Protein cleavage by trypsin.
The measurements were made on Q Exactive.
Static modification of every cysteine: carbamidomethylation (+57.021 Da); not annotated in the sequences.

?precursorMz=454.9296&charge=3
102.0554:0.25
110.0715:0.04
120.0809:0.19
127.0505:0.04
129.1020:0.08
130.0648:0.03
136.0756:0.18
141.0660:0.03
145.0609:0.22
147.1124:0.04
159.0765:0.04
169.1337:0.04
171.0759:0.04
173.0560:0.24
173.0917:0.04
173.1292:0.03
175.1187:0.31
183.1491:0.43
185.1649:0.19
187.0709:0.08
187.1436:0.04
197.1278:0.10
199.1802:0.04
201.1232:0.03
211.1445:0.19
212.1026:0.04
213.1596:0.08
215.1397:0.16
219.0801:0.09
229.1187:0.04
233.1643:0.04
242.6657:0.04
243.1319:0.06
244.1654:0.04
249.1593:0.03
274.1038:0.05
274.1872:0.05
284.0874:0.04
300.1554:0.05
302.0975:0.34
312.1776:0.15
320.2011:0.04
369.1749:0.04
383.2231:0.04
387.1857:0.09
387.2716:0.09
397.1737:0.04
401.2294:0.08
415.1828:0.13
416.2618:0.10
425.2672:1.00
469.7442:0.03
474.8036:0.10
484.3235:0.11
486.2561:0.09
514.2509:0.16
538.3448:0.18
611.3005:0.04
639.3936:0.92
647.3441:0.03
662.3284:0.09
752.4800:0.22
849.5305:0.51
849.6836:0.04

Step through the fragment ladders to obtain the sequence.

A precursor at m/z 454.9296 with charge 3+ means a neutral mass of 1361.767 Da.

y ladder as read from the C-terminus, with water plus a proton (19.018) as the base:
y1 175.1187: +156.1009 = R
y2 312.1776: +137.0589 = H
y3 425.2672: +113.0896 = L/I
y4 538.3448: +113.0776 = L/I
y5 639.3936: +101.0488 = T
y6 752.4800: +113.0864 = L/I
y7 849.5305: +97.0505 = P
MH+ minus the last y ion: 513.24 = a gap of unknown composition

b ladder (N-terminus first), start = proton (1.007):
b2 173.0560: +172.0487 = a gap that could be D + G
b3 302.0975: +129.0415 = E
b4 415.1828: +113.0853 = L/I
b5 514.2509: +99.0681 = V
b6 611.3005: +97.0496 = P

That gives {172.0487}ELVPLTLLHR; these steps do not settle the rest. Mass does not tell L from I, so L stands for either.

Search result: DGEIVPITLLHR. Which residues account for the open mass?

172.0487 Da is DG, whose residues add up to 172.048.
Its calculated mass is 1361.767 Da, and the precursor gives 1361.767.

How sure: firm, 99%
Annotation: 102.06 -> imm E | 110.07 -> imm H | 145.06 -> a2 | 159.08 -> internal GE-CO | 169.13 -> internal VP-CO | 173.06 -> b2 | 175.12 -> y1 | 183.15 -> internal PI-CO | 185.16 -> internal IV-CO | 187.07 -> internal GE | 187.14 -> internal IT-CO | 197.13 -> internal VP | 211.14 -> internal PI | 213.16 -> internal IV | 215.14 -> internal IT | 243.13 -> internal EI | 274.10 -> a3 | 284.09 -> b3-H2O | 300.16 -> internal GEI | 302.10 -> b3 | 312.18 -> y2 | 320.20 -> y5^2 | 387.19 -> a4 | 397.17 -> b4-H2O | 415.18 -> b4 | 416.26 -> y7-H2O^2 | 425.27 -> y3 | 474.80 -> y8^2 | 486.26 -> a5 | 514.25 -> b5 | 538.34 -> y4 | 611.30 -> b6 | 639.39 -> y5 | 752.48 -> y6 | 849.53 -> y7